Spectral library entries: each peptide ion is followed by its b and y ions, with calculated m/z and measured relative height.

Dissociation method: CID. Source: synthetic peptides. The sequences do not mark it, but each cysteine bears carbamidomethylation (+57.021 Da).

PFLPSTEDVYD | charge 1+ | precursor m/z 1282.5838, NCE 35
455.265	20	b4+
542.297	40	b5+
643.345	70	b6+
772.388	130	b7+
887.415	420	b8+
925.379	999	y8+
986.483	719	b9+
1038.463	340	y9+
1149.546	669	b10+
1185.531	20	y10+

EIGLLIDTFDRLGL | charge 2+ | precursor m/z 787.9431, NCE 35
243.134	40	b2+
300.155	30	b3+
302.207	40	y3+
411.229	20	y7++
413.239	70	b4+
458.309	50	y4+
468.743	70	y8++
525.285	50	y9++
526.324	170	b5+
573.336	120	y5+
637.343	390	b11++
638.369	270	y11++
639.408	280	b6+
666.880	160	y12++
693.885	120	b12++
720.404	100	y6+
722.396	999	b13++
723.422	250	y13++
754.435	180	b7+
821.452	70	y7+
855.482	40	b8+
936.479	450	y8+
1002.551	20	b9+
1049.563	350	y9+
1117.578	30	b10+
1162.647	250	y10+
1273.679	110	b11+
1275.731	30	y11+
1332.752	80	y12+
1386.763	20	b12+
1443.784	20	b13+

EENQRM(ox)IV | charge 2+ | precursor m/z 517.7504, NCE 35
231.170	115	y2+
259.092	38	b2+
378.206	58	y3+
388.708	230	y6++
402.669	115	b6++
453.229	115	y7++
459.211	999	b7++
534.307	269	y4+
657.295	38	b5+
662.365	58	y5+
776.408	173	y6+
804.331	77	b6+
917.415	58	b7+

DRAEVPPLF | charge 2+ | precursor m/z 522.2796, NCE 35
166.086	70	y1+
334.672	30	b6++
376.223	30	y3+
383.198	80	b7++
439.740	460	b8++
472.215	40	b4+
473.276	929	y4+
571.283	999	b5+
572.344	240	y5+
668.336	40	b6+
878.473	250	b8+

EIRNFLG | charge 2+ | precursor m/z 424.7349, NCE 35
189.123	75	y2+
243.134	150	b2+
330.677	64	b5++
336.192	11	y3+
387.219	999	b6++
513.278	11	b4+
606.336	54	y5+
660.346	204	b5+

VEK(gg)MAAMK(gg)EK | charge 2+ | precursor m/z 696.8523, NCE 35
229.118	10	b2+
276.155	40	y2+
471.256	280	b3+
518.293	230	y3+
559.278	10	b8++
582.797	999	y8++
602.297	220	b4+
623.800	10	b9++
647.318	150	y9++
649.334	260	y4+
673.334	190	b5+
720.371	340	y5+
744.371	90	b6+
791.408	450	y6+
875.411	120	b7+
922.448	559	y7+
1117.549	90	b8+
1164.586	60	y8+
1246.592	90	b9+

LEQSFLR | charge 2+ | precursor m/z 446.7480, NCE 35
175.119	148	y1+
243.134	431	b2+
288.203	79	y2+
325.685	114	y5++
371.193	102	b3+
390.206	34	y6++
435.271	114	y3+
458.225	23	b4+
522.303	307	y4+
605.293	23	b5+
650.362	999	y5+
718.377	34	b6+
779.405	68	y6+

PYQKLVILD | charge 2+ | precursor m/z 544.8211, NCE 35
247.129	391	y2+
261.123	304	b2+
360.213	217	y3+
365.218	87	b6++
389.182	217	b3+
414.763	87	y7++
421.760	217	b7++
459.281	174	y4+
478.302	261	b8++
496.295	174	y8++
517.277	999	b4+
572.365	87	y5+
630.361	348	b5+
700.460	391	y6+
729.429	825	b6+
828.519	825	y7+
842.513	825	b7+
991.582	261	y8+

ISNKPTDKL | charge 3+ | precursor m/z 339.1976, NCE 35
201.123	40	b2+
287.166	20	y5++
408.235	220	y7++
442.745	60	b8++
443.261	60	b4+
451.751	999	y8++
573.324	20	y5+

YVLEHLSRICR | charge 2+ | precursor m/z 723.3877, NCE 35
263.139	83	b2+
335.150	62	y2+
346.187	42	y5++
376.223	52	b3+
378.208	21	b6++
402.729	31	y6++
421.724	31	b7++
448.234	114	y3+
471.259	999	y7++
505.266	177	b4+
535.780	73	y8++
556.317	31	b9++
592.322	239	y9++
604.335	42	y4+
636.332	135	b10++
641.856	73	y10++
642.325	198	b5+
691.367	812	y5+
755.409	125	b6+
804.451	52	y6+
842.441	52	b7+
941.510	62	y7+
998.542	104	b8+
1070.552	42	y8+
1111.626	52	b9+
1183.636	10	y9+
1271.656	125	b10+

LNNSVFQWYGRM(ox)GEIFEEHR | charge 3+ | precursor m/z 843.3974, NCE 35
312.178	30	y2+
342.177	20	b3+
415.711	10	y6++
429.209	30	b4+
441.220	30	y3+
508.743	20	y8++
528.278	50	b5+
570.263	60	y4+
582.261	40	y9++
660.312	70	y10++
675.346	30	b6+
683.339	20	b11++
688.822	230	y11++
717.331	160	y5+
756.856	40	b12++
770.354	240	y12++
785.367	60	b13++
803.405	40	b7+
830.416	120	y6+
849.888	20	b14++
863.394	240	y13++
906.430	50	b15++
927.423	220	y14++
959.458	50	y7+
979.965	30	b16++
989.484	40	b8+
1000.957	999	y15++
1016.480	40	y8+
1044.486	30	b17++
1050.491	320	y16++
1094.007	280	y17++
1109.007	20	b18++
1151.029	410	y18++
1152.547	190	b9+
1163.515	20	y9+
1177.537	40	b19++
1208.050	20	y19++
1365.670	20	b11+
1539.701	20	y12+

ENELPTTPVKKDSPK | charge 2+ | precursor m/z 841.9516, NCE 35
244.093	20	b2+
331.198	90	y3+
373.135	90	b3+
446.225	30	y4+
449.771	10	y8++
486.219	30	b4+
555.295	10	b10++
574.320	40	y5+
599.346	320	y11++
655.888	190	y12++
684.320	10	b6+
702.414	40	y6+
720.372	70	b13++
768.899	140	b14++
777.430	150	y14++
785.368	30	b7+
801.483	40	y7+
898.536	260	y8+
981.489	20	b9+
999.583	70	y9+
1100.631	50	y10+
1197.684	999	y11+
1237.679	30	b11+
1310.768	30	y12+
1352.706	120	b12+
1439.810	60	y13+

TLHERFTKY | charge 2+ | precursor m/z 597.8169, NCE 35
215.139	20	b2+
310.176	50	y2+
352.198	90	b3+
411.224	30	y3+
443.233	60	b7++
481.241	110	b4+
490.751	999	y7++
507.280	779	b8++
547.293	60	y8++
558.292	110	y4+
637.342	40	b5+
714.393	90	y5+
784.410	70	b6+
843.436	160	y6+
885.458	210	b7+
980.495	120	y7+
1013.553	20	b8+

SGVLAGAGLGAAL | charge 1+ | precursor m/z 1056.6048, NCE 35
428.250	10	b5+
485.272	20	b6+
501.303	40	y6+
556.309	120	b7+
572.340	30	y7+
613.330	40	b8+
629.362	130	y8+
700.399	60	y9+
726.414	290	b9+
783.436	150	b10+
813.483	60	y10+
854.473	659	b11+
912.551	10	y11+
925.510	999	b12+
969.573	20	y12+